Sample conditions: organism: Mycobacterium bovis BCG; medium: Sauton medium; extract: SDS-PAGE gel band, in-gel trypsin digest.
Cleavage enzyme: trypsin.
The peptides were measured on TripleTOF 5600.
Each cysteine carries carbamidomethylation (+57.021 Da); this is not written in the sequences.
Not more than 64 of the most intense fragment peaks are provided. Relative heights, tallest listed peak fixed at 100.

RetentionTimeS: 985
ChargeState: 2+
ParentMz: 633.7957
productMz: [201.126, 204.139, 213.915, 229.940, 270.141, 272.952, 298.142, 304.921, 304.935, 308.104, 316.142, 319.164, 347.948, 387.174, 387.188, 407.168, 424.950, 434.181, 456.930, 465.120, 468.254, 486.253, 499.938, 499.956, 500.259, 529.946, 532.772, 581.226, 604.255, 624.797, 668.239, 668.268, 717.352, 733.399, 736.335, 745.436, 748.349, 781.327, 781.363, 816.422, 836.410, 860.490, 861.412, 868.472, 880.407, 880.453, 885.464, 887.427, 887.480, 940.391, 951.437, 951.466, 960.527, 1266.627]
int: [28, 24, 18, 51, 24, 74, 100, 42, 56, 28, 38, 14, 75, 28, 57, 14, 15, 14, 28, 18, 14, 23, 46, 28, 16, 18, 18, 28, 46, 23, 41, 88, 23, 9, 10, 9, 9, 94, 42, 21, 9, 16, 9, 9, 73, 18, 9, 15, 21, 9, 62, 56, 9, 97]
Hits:
1. DSIAVISM(ox)DDGK - 99%
Formula: C51H87N13O22S
Calculated monoisotopic mass: 1265.5809 Da
Share of listed intensity explained: 37%
Backbone bonds with an ion: 8 of 11
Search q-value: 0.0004
Ions assigned: 298.142 -> b3-H2O | 319.164 -> y3 | 387.188 -> b4 | 434.181 -> y4 | 468.254 -> b5-H2O | 486.253 -> b5 | 532.772 -> y10(2+) | 581.226 -> y5 | 604.255 -> y6-CH4SO | 624.797 -> precursor-H2O(2+) | 668.268 -> y6 | 781.327 -> y7 | 880.407 -> y8 | 951.437 -> y9